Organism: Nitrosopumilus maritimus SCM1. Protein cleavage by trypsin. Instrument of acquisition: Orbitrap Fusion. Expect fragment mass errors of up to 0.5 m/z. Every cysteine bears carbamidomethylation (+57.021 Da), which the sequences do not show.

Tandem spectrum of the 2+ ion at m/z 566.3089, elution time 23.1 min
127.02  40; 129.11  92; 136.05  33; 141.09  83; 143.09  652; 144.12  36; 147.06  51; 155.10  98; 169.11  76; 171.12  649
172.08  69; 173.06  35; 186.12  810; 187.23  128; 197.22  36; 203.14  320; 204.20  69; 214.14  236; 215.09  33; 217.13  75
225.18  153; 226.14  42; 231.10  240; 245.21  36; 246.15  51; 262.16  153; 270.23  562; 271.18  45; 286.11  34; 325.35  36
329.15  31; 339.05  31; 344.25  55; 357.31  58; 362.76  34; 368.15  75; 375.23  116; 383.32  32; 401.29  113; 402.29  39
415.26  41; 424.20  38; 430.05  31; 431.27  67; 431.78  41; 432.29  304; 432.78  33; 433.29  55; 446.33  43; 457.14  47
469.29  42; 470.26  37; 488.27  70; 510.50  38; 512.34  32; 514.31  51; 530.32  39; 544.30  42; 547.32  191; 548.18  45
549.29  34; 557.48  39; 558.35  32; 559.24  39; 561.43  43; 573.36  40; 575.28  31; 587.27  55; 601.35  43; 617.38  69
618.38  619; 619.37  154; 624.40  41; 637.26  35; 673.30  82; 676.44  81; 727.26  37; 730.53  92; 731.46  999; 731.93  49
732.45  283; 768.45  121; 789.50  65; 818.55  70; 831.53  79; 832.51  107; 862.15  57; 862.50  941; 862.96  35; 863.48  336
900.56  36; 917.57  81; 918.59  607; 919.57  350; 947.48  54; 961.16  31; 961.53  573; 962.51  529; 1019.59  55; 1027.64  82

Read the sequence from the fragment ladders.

The precursor has m/z 566.3089 and charge 2+, which gives a neutral mass of 1130.603 Da.

y series, read from the C-terminus, beginning at water plus a proton (19.018):
y1 147.06: +128.04 = K/Q
y2 262.16: +115.10 = D
y3 375.23: +113.07 = L/I
y4 432.29: +57.06 = G
y5 547.32: +115.03 = D
y6 618.38: +71.06 = A
y7 731.46: +113.08 = L/I
y8 862.50: +131.04 = M
y9 961.53: +99.03 = V
Last y -> MH+ (whole peptide): 170.08 = possibly A + V, or G + L/I (order not shown)

b ions read from the N-terminal end; the starting point is a proton (1.007):
b2 171.12: +170.11 = possibly A + V, or G + L/I (order not shown)
b3 270.23: +99.11 = V
b4 401.29: +131.06 = M
b5 514.31: +113.02 = L/I

These steps get as far as <170.11>VMLADGLD(K/Q), leaving the gaps open. L stands for leucine or isoleucine, which have the same mass.

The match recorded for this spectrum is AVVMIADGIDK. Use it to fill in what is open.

The gap of 170.11 is AV, calculated 170.106.
Total: 1130.601 Da calculated, 1130.603 Da from the precursor.

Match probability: 99%
Identified fragments:
y(1)+: 147.06
y(2)+: 262.16
y(3)+: 375.23
y(4)+: 432.29
y(5)+: 547.32
y(6)+: 618.38
y(7)+: 731.46
y(8)+: 862.50
y(9)+: 961.53
b(2)+: 171.12
b(3)+: 270.23
b(4)+: 401.29
b(5)+: 514.31
y(1)-H2O+: 129.11
y(4)-NH3+: 415.26
y(5)-NH3+: 530.32
y(6)-NH3+: 601.35
b(4)-H2O+: 383.32
a(2)+: 143.09
b(4)+ isotope: 402.29
y(5)+ isotope: 548.18
y(6)+ isotope: 619.37